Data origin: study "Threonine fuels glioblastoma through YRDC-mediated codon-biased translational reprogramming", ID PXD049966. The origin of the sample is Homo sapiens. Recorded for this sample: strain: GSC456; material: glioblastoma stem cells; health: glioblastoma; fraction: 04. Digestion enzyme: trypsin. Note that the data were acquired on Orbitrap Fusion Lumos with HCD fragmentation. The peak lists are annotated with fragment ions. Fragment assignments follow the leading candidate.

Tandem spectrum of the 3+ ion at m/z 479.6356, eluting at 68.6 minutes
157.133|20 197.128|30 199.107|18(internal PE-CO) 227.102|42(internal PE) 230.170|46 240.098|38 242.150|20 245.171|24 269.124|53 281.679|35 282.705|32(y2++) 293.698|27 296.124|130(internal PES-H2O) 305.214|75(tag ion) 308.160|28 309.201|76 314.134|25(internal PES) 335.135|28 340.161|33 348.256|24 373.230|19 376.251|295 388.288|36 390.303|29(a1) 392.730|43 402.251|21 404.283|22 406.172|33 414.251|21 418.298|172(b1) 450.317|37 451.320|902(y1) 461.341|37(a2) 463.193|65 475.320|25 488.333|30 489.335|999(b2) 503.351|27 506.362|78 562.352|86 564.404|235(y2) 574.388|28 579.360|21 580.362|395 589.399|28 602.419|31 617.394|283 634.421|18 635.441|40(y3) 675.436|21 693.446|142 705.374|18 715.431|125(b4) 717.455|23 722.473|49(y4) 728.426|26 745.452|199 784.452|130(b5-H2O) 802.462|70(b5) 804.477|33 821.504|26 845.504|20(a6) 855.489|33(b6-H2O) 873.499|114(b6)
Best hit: [TMTpro]-IAPESAIK[TMTpro]
How sure: 99%
Other candidates: n/a
PTMs: a TMTpro tag on the N-terminus and a TMTpro tag on K8; Formula: C53[13C]14H115N11[15N]4O18; Error: -3.2 ppm; Cleavages seen: 6 of 7; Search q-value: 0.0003; Measured neutral mass: 1435.885 Da